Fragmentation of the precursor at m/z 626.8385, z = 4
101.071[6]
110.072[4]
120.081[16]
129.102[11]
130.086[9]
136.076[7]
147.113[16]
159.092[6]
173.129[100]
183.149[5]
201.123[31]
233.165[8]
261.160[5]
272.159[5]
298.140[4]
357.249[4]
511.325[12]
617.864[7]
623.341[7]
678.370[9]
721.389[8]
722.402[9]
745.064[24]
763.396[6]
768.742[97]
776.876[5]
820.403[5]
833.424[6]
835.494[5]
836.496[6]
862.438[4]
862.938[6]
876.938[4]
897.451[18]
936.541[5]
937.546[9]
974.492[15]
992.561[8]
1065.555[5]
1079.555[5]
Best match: SLAAEWGRYGMRFNIIQPGPIK
Confidence: 0.90
Chemical formula: C115H178N32O29S | Mass error: +3.6 ppm | Matched intensity: 71% | Cleavages seen: 9 of 21 | Protein match: 2,4-dienoyl-CoA reductase [(3E)-enoyl-CoA-producing], mitochondrial (Decr1, Q9CQ62) | Position in protein: 223-244 | Taxon: Mus musculus | Observed mass: 2503.325 Da | Stretches of unproven order: S1-L2, W6-N14, I16-Q17, P18-G19, P20-I21
Ions assigned: y1 = 147.113; y3 = 357.249; y5 = 511.325; y17(3+) = 678.370; y18(3+) = 721.389; y19(3+) = 745.064; y20(3+) = 768.742; b2 = 201.123; b3 = 272.159; b14(2+) = 820.403; b15(2+) = 876.938; y1-18 = 129.102; y1-17 = 130.086; a2 = 173.129; imm Q = 101.071; imm F = 120.081; imm Y = 136.076; imm W = 159.092

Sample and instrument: The sample is from Mus musculus. Sample details: strain: C57BL/10J; extract: SDS lysate, MED FASP LysC and trypsin digest. Protein cleavage by trypsin. These are HCD spectra acquired on Q Exactive HF.